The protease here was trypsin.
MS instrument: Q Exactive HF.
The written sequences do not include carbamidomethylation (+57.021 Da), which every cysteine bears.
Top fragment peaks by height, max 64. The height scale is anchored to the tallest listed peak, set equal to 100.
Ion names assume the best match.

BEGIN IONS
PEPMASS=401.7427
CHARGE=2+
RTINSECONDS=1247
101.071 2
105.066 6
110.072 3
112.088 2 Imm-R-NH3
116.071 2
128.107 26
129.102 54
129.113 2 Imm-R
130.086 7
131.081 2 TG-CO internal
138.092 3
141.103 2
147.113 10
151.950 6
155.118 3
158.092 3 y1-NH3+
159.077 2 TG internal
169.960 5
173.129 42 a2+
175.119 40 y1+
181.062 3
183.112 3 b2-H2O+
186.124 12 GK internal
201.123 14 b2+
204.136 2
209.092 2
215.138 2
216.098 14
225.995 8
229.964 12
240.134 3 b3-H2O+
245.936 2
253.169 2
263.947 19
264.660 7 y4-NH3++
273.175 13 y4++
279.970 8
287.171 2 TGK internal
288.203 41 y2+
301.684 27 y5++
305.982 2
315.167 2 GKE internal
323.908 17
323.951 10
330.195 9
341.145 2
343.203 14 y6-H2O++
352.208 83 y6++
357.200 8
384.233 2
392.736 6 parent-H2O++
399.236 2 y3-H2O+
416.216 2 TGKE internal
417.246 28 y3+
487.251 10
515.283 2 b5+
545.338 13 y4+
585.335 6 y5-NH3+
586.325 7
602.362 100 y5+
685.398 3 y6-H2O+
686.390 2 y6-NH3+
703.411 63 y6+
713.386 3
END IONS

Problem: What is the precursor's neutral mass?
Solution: M = (m/z − 1.00728) × 2 = 801.471 Da.

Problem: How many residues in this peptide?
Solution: Residues: 7.

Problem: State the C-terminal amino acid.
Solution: Arginine, written R.

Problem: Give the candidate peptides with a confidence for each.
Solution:
#1 VTGKELR (prob. 99%)

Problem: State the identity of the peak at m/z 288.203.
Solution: m/z 288.203 is identified as y2+, representing the last 2 residues (LR), charge 1+.

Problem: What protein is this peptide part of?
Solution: Haloacid dehalogenase-like hydrolase domain-containing 5 (HDHD5, Q9BXW7), residues 266 to 272.